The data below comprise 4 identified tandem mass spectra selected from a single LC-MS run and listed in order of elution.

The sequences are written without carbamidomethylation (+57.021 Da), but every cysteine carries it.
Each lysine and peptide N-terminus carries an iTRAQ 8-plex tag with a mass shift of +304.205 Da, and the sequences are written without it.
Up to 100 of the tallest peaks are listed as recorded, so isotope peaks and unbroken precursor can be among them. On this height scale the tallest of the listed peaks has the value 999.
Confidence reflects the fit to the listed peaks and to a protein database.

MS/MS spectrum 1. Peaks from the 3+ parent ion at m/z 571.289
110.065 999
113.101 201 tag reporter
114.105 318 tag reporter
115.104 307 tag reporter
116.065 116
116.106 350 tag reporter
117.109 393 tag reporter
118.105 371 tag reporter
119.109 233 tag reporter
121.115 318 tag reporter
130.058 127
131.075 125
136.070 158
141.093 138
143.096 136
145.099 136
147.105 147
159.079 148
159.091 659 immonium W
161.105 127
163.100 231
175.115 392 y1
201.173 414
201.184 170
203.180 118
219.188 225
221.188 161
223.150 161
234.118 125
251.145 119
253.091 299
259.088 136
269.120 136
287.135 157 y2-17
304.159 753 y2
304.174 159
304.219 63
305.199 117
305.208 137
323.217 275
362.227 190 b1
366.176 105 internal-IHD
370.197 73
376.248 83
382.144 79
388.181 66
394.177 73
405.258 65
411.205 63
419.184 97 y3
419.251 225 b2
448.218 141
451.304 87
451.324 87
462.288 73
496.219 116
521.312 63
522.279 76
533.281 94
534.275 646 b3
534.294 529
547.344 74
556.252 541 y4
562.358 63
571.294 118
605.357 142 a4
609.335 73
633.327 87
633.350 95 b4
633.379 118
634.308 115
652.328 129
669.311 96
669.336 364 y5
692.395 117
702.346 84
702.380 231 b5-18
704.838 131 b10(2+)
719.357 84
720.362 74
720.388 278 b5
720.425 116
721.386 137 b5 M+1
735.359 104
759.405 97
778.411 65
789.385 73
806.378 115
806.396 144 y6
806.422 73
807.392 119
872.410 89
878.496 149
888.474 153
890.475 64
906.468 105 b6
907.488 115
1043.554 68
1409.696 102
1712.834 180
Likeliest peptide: GGDVSWHIHDER
Reliability: confident
Monoisotopic mass: 1710.8381 Da

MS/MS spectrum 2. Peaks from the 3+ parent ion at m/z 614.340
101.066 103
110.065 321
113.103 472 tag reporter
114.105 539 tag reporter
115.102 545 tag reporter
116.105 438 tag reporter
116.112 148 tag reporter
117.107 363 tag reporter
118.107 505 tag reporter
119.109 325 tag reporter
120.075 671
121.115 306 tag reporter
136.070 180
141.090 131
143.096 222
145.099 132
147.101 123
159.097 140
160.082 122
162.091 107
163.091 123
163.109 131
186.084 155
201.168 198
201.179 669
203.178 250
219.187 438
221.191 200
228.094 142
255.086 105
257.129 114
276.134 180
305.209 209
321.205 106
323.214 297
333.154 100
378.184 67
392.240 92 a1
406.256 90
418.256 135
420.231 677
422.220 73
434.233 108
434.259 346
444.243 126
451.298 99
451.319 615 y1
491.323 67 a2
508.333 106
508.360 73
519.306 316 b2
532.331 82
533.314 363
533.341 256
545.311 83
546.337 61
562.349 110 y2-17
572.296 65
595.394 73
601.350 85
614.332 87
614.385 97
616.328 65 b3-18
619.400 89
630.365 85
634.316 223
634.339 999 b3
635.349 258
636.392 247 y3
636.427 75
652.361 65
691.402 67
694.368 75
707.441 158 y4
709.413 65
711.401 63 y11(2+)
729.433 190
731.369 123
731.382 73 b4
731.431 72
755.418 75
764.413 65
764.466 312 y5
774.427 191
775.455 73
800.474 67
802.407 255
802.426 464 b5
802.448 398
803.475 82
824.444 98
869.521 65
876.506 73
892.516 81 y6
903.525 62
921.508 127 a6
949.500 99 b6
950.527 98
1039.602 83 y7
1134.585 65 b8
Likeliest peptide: DVDPAFQGAGQK
Reliability: confident
Monoisotopic mass: 1839.9940 Da

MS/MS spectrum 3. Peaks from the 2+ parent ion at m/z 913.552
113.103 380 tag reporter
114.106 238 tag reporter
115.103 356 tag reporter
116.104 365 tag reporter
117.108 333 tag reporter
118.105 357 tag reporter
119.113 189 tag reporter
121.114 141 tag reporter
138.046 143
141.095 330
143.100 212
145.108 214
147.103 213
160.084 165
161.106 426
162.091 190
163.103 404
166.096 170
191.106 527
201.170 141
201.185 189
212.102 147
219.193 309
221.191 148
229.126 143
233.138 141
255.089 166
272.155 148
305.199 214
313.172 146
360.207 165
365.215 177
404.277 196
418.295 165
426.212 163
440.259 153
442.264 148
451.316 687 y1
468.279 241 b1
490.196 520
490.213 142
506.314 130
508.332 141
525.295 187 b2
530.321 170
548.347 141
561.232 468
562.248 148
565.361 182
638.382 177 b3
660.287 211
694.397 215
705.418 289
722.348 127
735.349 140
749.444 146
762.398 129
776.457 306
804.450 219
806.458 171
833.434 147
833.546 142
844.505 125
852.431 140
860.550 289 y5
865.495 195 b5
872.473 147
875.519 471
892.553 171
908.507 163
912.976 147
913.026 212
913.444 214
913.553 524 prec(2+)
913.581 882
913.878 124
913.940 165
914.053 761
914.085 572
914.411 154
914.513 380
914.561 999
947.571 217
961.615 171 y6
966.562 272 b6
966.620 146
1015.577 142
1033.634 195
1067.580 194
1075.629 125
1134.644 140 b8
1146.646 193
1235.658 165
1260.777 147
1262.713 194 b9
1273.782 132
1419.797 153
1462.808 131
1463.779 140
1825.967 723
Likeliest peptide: YGLNLTPAQIK
Reliability: probable
Monoisotopic mass: 1825.0923 Da

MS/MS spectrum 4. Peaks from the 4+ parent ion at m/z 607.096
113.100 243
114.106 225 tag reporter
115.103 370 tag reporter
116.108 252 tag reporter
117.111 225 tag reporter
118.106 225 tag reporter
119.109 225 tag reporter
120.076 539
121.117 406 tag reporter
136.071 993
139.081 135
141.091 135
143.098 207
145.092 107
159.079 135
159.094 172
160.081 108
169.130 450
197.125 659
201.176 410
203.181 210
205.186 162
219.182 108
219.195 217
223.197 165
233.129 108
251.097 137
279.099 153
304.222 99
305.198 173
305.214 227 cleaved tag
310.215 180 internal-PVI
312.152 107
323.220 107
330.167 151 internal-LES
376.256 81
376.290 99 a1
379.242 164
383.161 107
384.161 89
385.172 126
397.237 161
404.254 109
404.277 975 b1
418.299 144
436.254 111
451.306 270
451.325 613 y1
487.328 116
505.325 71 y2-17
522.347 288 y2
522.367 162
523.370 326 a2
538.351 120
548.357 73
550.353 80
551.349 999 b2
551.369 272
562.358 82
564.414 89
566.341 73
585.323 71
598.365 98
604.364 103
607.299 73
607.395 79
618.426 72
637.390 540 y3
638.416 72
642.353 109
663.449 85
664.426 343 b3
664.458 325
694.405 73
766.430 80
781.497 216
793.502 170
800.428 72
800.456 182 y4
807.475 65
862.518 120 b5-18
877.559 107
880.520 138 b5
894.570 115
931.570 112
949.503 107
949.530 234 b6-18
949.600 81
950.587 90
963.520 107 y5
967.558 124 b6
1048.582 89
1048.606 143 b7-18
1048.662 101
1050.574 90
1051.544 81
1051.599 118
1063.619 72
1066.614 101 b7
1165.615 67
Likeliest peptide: VFLESSVPVISYYDAK
Reliability: confident
Monoisotopic mass: 2424.3402 Da

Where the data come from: Source species: Arachis hypogaea. Experimental condition: run type: fraction series; material: shell; extract: high-pH reversed-phase peptide fraction; itraq channels: mixed treatment conditions. Proteolytic enzyme: trypsin. These spectra were measured on TripleTOF 5600.